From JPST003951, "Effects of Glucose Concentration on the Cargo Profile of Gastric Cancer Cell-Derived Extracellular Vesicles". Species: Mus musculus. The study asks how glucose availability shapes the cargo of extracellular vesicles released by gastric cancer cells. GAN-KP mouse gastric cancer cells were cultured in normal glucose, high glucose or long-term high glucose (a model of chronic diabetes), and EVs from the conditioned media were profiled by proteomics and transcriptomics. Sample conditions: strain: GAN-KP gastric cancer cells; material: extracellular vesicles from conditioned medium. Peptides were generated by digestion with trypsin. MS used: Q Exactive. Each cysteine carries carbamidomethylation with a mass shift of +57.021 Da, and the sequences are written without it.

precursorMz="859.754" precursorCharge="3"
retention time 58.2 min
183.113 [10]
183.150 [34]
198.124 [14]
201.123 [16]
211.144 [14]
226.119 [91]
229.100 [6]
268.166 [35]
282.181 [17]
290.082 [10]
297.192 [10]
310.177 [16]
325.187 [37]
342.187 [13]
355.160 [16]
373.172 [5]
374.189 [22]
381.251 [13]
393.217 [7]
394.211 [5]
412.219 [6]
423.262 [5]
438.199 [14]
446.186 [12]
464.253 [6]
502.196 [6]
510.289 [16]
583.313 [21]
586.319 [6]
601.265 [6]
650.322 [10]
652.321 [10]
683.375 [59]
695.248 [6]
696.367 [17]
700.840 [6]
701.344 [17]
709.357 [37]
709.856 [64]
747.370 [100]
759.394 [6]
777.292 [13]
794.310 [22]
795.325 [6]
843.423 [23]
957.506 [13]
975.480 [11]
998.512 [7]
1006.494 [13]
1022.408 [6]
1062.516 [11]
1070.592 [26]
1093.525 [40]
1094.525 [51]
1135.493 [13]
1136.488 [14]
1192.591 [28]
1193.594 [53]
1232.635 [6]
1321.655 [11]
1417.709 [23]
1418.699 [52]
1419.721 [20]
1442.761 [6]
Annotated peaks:
y7 747.370
y7-CH4SO 683.375
y8-NH3 843.423
b6 794.310
y7^2+ 374.189
b9 iso1 1136.488
b9 1135.493
b6-NH3 777.292
y7-CH4SO^2+ 342.187
y9 975.480
y10 1062.516
y6 650.322
y3 393.217
y10-CH4SO 998.512
y14 1442.761
y12 1232.635
y6-CH4SO 586.319
b8 1022.408
y4 464.253
Assignment: VYCENQPMLPIGLSDIPGEAM(+15.99)VK (prob. 90%)
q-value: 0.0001 | Observed mass: 2576.240 Da